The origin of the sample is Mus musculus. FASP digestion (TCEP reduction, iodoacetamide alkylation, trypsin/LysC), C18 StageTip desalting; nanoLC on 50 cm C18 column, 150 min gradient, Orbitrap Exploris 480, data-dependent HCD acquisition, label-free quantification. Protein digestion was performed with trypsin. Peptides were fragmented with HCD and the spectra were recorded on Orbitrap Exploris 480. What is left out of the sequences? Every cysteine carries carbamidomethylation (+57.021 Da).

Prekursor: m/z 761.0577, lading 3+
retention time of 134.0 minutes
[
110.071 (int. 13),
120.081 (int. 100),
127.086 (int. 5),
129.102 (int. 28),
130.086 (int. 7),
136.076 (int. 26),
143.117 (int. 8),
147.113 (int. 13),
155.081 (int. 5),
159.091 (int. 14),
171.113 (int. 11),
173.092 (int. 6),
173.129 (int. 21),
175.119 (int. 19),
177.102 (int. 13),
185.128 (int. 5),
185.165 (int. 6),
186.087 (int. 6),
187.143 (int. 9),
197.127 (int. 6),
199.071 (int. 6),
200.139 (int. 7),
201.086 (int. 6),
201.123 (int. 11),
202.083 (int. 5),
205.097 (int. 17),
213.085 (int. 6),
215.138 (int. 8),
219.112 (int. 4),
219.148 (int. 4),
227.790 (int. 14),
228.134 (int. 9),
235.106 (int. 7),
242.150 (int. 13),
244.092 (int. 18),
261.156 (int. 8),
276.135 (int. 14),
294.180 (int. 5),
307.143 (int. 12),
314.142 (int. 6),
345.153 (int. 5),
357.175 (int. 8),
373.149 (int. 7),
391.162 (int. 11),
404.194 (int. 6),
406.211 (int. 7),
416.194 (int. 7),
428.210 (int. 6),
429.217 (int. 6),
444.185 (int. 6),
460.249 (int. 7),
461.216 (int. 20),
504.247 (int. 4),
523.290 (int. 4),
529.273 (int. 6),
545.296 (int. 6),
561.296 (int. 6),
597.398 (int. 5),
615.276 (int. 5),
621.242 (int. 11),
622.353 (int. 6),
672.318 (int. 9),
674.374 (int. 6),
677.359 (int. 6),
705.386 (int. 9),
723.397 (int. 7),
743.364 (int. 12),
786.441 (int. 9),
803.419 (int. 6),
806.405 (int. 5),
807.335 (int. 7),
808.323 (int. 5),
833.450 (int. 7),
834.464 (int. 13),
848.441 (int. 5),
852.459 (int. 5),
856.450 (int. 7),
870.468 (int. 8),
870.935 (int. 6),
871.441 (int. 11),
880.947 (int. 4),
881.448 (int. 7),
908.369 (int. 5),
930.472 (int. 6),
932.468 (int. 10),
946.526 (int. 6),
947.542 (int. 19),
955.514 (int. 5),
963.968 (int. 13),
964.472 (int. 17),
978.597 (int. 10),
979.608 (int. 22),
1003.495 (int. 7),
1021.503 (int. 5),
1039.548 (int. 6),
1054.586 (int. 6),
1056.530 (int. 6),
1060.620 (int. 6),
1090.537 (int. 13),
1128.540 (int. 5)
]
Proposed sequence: GLAIWEAYREFESAIVEAAR (90%)
Chemical formula: C104H157N27O31 | Calculated mass: 2280.1539 Da | Mass error: -1.1 ppm | Intensity explained: 27% | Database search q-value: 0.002 | Taxon: Mus musculus | Measured neutral mass: 2280.151 Da
Peaks accounted for: 120.081 [immonium F]; 136.076 [immonium Y]; 175.119 [y1]; 964.472 [y16^2 isotope]; 159.091 [immonium W]; 242.150 [b3]; 963.968 [y16^2]; 871.441 [y15^2 isotope]; 171.113 [b2]; 143.117 [a2]; 723.397 [b7-H2O]; 870.935 [y15^2]; 545.296 [y5]; 429.217 [y4-NH3]; 806.405 [y14^2]
Likely interfering peptide: FGANAILGVSLAVCK (2+, m/z 760.41): 147.113 [y1]; 205.097 [b2]; 276.135 [b3]; 307.143 [y2]; 406.211 [y3]; 461.216 [b5]; 677.359 [y6]; 833.450 [y8]